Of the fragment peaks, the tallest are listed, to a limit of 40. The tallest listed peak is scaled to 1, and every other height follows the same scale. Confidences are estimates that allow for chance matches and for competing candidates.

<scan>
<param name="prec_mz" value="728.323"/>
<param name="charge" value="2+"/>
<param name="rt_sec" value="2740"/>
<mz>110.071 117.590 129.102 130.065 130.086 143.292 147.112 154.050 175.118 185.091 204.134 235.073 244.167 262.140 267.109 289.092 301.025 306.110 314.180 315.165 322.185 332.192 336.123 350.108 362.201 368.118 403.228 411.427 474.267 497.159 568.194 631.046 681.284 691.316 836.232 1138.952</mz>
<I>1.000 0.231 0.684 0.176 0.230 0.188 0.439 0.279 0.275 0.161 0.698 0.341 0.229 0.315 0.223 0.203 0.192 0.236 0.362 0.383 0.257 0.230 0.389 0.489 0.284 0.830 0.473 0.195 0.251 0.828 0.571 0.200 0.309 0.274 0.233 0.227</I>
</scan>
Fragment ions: y1 +K 147.112, y2 +G 204.134, y3 +Q 332.192, y4 +A 403.228, y5 +A 474.267, b3 +DDH 368.118, b4 +E 497.159, b5 +A 568.194, b6 +L 681.284, y1-H2O 129.102, y1-NH3 130.086, y3-H2O 314.180, y3-NH3 315.165, b3-H2O 350.108, internal HE 267.109, immonium H 110.071
Sequences that fit:
* DDHEALDWAAQGK (0.99)
Modified residues: none | Molecular formula: C62H90N18O23 | Explained intensity: 62% | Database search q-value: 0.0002 | Species: Nitrospira moscoviensis | Measured neutral mass: 1454.631 Da

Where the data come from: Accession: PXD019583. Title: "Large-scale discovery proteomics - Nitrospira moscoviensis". The sample was sourced from Nitrospira moscoviensis. Experimental condition: run type: fraction series; strain: M-1; genome: NZ_CP011801.1; material: cells; medium: NOB mineral salts medium with nitrite; setting: membrane bioreactor, steady state; extract: soluble protein fraction, high pH reversed-phase fractionated; fraction: high pH fraction 2. The protease here was trypsin. The mass spectrometer was Q Exactive.